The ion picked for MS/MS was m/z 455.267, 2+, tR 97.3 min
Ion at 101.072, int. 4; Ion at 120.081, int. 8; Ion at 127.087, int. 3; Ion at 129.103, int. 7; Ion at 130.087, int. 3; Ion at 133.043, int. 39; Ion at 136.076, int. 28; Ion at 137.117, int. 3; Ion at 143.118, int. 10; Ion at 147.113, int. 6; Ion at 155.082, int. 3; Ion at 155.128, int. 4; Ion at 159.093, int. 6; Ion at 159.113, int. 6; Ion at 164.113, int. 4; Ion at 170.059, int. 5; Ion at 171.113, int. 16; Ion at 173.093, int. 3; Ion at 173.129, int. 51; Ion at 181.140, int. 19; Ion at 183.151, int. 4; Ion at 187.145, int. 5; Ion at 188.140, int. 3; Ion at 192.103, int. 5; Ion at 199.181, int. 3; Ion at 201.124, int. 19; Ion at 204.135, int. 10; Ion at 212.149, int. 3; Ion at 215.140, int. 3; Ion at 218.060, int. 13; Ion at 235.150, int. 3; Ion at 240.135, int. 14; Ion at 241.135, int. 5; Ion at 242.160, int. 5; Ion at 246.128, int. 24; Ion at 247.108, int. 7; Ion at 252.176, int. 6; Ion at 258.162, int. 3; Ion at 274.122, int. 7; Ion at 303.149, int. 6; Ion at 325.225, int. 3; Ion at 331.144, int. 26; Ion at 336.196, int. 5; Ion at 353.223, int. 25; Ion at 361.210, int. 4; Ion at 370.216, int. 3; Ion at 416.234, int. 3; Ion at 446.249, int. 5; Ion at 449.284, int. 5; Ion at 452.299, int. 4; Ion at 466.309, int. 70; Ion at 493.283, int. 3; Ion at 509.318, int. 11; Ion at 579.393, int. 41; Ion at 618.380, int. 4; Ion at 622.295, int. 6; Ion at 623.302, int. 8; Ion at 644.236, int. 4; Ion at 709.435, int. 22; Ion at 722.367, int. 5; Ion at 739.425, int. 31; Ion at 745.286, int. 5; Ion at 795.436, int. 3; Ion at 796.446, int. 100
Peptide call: IGC[+57.0215]IITAR[+6.0201]
Assignment confidence: 0.99
Mods: carbamidomethylation on C3 and a heavy SILAC label on R8 | Elemental formula: C32[13C]6H70N12O11S | Matched intensity: 61% | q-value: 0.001 | Precursor neutral mass: 908.519 Da
Interpreted peaks: 181.140: y1+ +R[+6.0201]; 252.176: y2+ +A; 353.223: y3+ +T; 466.309: y4+ +I; 579.393: y5+ +I; 739.425: y6+ +C[+57.0215]; 370.216: y6++; 796.446: y7+ +G; 171.113: b2+ +IG; 331.144: b3+ +C[+57.0215]; 164.113: y1-NH3+; 235.150: y2-NH3+; 336.196: y3-NH3+; 449.284: y4-NH3+; 361.210: y6-H2O++; 143.118: a2+; 303.149: a3+; 155.082: TA-H2O internal; 173.093: TA internal; 187.145: IT-CO internal; 215.140: IT internal; 218.060: GC[+57.0215] internal; 246.128: C[+57.0215]I-CO internal; 274.122: C[+57.0215]I internal; 133.043: imm. C(cam)

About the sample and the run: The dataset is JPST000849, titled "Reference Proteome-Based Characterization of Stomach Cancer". Sampled organism(s): Homo sapiens. Recorded for this sample: strain: SNU-5; material: cells; health: stomach cancer; fraction: fraction 7. Proteins were cut into peptides with trypsin. Spectra were acquired by HCD fragmentation; the instrument was Q Exactive.